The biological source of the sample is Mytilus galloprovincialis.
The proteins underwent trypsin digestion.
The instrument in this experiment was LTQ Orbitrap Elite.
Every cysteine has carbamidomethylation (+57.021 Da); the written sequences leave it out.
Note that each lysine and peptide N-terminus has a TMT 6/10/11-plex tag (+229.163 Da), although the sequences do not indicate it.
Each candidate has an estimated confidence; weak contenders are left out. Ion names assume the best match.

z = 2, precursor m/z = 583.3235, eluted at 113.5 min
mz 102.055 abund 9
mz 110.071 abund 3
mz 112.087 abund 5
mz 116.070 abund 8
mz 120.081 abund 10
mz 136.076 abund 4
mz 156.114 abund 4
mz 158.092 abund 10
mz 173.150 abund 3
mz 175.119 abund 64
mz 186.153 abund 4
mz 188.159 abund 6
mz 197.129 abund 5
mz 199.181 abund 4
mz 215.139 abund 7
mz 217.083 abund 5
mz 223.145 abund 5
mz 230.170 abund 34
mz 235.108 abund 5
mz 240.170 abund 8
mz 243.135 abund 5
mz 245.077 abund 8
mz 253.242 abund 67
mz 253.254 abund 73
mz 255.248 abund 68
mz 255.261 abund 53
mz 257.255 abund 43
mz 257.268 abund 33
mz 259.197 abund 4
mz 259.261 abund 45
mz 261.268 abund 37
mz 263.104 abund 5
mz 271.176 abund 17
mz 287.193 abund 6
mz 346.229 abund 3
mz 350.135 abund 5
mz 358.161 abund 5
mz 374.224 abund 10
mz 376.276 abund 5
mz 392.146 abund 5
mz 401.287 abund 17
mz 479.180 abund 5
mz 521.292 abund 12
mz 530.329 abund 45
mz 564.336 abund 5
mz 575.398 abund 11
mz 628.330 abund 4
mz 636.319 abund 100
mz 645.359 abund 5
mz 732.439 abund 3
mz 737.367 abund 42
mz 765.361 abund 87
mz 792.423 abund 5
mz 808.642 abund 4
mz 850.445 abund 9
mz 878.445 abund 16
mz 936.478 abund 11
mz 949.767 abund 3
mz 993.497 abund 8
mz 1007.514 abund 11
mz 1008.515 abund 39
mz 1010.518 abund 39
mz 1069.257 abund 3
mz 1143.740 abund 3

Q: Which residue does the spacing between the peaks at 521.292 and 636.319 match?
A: A gap of 115.027 fits aspartate (D), residue mass 115.027.

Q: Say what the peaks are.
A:
- 175.12: y1
- 401.29: y3
- 530.33: y4
- 645.36: y5
- 792.42: y6
- 287.19: b1
- 374.22: b2
- 521.29: b3
- 636.32: b4
- 765.36: b5
- 878.45: b6
- 158.09: y1-17
- 271.18: y2-17
- 628.33: y5-17
- 259.20: a1
- 346.23: a2
- 737.37: a5
- 850.45: a6
- 350.14: int SFD
- 358.16: int DEI
- 392.15: int FDE
- 479.18: int SFDE
- 102.06: immonium E
- 112.09: immonium R-17
- 120.08: immonium F
- 230.17: whole tag

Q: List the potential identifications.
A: GSFDEILR, probability 99%

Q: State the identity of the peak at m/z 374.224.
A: That's b2 at m/z 374.224, in other words the first 2 residues (GS), charge 1+.

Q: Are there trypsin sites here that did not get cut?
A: It has none.

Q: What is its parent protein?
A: Signal recognition particle receptor subunit alpha (MGAL_10B015751, A0A8B6DKL4), residues 111 to 118.